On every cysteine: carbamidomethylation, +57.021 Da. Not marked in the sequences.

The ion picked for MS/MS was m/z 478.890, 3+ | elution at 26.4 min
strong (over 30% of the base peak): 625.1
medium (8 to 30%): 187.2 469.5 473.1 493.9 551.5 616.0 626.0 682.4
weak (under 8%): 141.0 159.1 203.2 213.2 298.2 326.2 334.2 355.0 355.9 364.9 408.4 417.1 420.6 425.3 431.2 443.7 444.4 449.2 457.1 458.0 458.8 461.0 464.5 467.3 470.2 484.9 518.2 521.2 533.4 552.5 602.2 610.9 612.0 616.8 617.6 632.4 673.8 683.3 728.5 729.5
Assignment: ADFDEEPFTVHK (prob. 90%)
Elemental formula: C65H91N15O22
Monoisotopic mass: 1433.6463 Da
Intensity explained: 62%
Stretches of unproven order: P7-K12
Annotated peaks:
ion	m/z
y10^2	625.1
prec-H2O^3	473.1
y9^2	551.5
y11^2	682.4
y10-H2O^2	616.0
b2	187.2
y8^2	493.9
y6^2	364.9
b4-H2O	431.2
a2	159.1
y6	728.5
y6 M+1	729.5

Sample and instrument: Sample from Eubacterium limosum. Sample conditions: strain: ATCC 8486; genome: CP019962.1; material: cells; treatment: gamma-butyrobetaine as growth substrate; dose: 50 mM; medium: defined anaerobic low salt medium. Peptides were generated by digestion with trypsin. Measured on Orbitrap Fusion. Fragments were measured at unit resolution, so match them within 0.5 m/z.